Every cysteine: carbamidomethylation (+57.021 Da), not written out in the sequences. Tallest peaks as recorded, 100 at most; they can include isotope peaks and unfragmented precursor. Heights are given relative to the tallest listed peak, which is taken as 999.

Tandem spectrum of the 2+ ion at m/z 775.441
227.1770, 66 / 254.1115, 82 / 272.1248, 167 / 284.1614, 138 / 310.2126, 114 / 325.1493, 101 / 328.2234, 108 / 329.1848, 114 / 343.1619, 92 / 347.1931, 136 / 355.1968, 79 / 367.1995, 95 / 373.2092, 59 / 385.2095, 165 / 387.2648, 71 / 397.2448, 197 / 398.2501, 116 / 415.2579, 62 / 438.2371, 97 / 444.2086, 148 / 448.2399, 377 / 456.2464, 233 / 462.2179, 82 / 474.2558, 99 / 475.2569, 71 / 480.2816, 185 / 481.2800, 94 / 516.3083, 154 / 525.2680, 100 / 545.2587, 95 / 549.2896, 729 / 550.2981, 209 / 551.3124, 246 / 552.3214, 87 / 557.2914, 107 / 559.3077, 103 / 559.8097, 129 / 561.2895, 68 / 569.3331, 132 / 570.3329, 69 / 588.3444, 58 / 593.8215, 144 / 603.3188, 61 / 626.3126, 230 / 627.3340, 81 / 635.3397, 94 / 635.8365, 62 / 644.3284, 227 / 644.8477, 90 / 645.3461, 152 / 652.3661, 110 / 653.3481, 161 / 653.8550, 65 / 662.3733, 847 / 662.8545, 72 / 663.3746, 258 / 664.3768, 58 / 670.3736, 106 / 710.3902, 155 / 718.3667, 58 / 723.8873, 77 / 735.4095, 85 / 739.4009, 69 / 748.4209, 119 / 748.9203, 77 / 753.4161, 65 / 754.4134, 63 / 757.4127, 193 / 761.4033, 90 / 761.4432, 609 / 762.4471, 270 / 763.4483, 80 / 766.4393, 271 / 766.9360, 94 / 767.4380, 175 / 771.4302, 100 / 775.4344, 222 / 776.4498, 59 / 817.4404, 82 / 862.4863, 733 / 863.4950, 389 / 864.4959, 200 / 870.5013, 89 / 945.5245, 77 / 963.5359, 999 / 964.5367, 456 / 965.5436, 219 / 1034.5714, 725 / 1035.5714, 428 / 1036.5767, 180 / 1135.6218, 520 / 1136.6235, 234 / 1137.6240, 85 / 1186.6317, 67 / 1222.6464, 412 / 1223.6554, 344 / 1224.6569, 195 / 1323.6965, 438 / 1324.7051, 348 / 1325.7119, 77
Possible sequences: {"LLTSTATTVITTEAK": "99%"}
Modified residues: none | Explained intensity: 73% | Observed mass: 1548.867 Da
Peaks accounted for:
* 347.1931 = y3
* 448.2399 = y4
* 549.2896 = y5
* 662.3733 = y6
* 761.4432 = y7
* 862.4863 = y8
* 963.5359 = y9
* 1034.5714 = y10
* 1135.6218 = y11
* 1222.6464 = y12
* 1323.6965 = y13
* 227.1770 = b2
* 328.2234 = b3
* 415.2579 = b4
* 516.3083 = b5
* 329.1848 = y3-18
* 645.3461 = y6-17
* 945.5245 = y9-18
* 559.3077 = y11-18^2
* 559.8097 = y11-17^2
* 603.3188 = y12-17^2
* 653.3481 = y13-18^2
* 710.3902 = y14-17^2
* 310.2126 = b3-18
* 397.2448 = b4-18
* 569.3331 = b6-18
* 670.3736 = b7-18
* 771.4302 = b8-18
* 870.5013 = b9-18
* 766.4393 = precursor-18^2
* 775.4344 = precursor^2
* 373.2092 = int. ATTV
* 398.2501 = b4-18 13C
* 550.2981 = y5 13C
* 570.3329 = b6-18 13C
* 653.8550 = y13-18^2 13C
* 663.3746 = y6 13C
* 664.3768 = y6 13C2
* 762.4471 = y7 13C
* 763.4483 = y7 13C2
* 766.9360 = precursor-18^2 13C
* 767.4380 = precursor-18^2 13C2
* 863.4950 = y8 13C
* 864.4959 = y8 13C2
* 964.5367 = y9 13C
* 965.5436 = y9 13C2
* 1035.5714 = y10 13C
* 1036.5767 = y10 13C2
* 1136.6235 = y11 13C
* 1137.6240 = y11 13C2
* 1223.6554 = y12 13C
* 1224.6569 = y12 13C2
* 1324.7051 = y13 13C
* 1325.7119 = y13 13C2

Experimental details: Origin (species): Adineta vaga. Recorded for this sample: material: whole animal soluble protein extract. The protein sample was treated with trypsin for digestion. Instrument: timsTOF Pro.